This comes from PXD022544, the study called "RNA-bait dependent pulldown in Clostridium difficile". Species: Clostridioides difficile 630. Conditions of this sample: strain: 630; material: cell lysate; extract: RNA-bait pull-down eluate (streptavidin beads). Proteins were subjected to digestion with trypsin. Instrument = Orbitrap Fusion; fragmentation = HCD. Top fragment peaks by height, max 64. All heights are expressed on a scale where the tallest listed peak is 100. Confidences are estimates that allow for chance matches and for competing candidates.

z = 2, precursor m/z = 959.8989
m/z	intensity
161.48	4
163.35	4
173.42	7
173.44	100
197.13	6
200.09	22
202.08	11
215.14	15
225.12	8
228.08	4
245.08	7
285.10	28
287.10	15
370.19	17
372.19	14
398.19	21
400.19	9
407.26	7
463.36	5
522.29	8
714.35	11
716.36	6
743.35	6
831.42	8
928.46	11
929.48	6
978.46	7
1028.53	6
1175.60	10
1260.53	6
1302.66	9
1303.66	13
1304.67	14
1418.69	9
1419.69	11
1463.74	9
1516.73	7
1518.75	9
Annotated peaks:
407.26 y3
522.29 y4
1260.53 y10
225.12 b2-H2O
215.14 a2
Candidate: ELGDDEAFEM[Oxidation]DEDFLK 60%